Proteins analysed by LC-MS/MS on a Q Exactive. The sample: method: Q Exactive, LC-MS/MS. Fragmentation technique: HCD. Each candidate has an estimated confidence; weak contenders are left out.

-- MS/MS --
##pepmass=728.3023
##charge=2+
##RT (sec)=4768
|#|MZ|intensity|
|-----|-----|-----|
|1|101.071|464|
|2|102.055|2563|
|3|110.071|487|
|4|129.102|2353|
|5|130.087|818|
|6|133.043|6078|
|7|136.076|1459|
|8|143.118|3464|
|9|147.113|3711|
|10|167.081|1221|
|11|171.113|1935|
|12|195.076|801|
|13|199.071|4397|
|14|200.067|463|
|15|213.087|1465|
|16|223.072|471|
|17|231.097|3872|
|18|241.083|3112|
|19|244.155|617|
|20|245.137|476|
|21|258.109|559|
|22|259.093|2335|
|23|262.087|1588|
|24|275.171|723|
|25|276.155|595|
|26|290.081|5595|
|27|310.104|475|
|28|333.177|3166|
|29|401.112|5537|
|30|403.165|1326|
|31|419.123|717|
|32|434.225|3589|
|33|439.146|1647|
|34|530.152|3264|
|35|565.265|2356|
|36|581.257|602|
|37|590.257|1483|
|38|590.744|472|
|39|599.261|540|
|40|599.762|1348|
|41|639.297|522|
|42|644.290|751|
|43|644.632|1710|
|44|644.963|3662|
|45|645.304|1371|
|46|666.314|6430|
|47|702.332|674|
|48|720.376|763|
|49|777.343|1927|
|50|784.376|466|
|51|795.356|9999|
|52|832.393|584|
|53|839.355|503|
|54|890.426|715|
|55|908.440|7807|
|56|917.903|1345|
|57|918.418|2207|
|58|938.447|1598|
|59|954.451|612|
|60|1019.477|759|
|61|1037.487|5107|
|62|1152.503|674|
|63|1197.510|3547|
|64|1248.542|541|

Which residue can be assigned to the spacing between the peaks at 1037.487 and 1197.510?
The difference is 160.023, which corresponds to cysteine (C) with carbamidomethylation, residue mass 160.031.

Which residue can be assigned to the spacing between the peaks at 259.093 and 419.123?
The two peaks differ by 160.030; this matches cysteine (C) with carbamidomethylation, residue mass 160.031.

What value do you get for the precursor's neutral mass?
1454.590 Da = 2 × (m/z − 1.00728).

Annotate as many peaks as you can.
  147.113 y1+ +K
  276.155 y2+ +E
  333.177 y3+ +G
  434.225 y4+ +T
  565.265 y5+ +M
  666.314 y6+ +T
  795.356 y7+ +E
  908.440 y8+ +L
  1037.487 y9+ +E
  1197.510 y10+ +C[Carbamidomethyl]
  599.261 y10++
  259.093 b2+ +EE
  419.123 b3+ +C[Carbamidomethyl]
  129.102 y1-H2O+
  130.087 y1-NH3+
  777.343 y7-H2O+
  890.426 y8-H2O+
  1019.477 y9-H2O+
  590.257 y10-H2O++
  590.744 y10-NH3++
  241.083 b2-H2O+
  401.112 b3-H2O+
  530.152 b4-H2O+
  102.055 a1+
  231.097 a2+
  262.087 internal-EC[Carbamidomethyl]-CO
  290.081 internal-EC[Carbamidomethyl]
  403.165 internal-C[Carbamidomethyl]EL
  133.043 immonium C(cam)

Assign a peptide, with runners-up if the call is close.
- EEC[Carbamidomethyl]ELETMTGEK (high, 99%)

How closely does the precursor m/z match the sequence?
theoretical_mz=728.3025; error=-0.3 ppm.

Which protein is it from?
Fatty acid-binding protein, liver (FABP1, P07148), residues 67 to 78.

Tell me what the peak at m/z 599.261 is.
m/z 599.261 represents y10++, namely the last 10 residues (CELETMTGEK), charge 2+.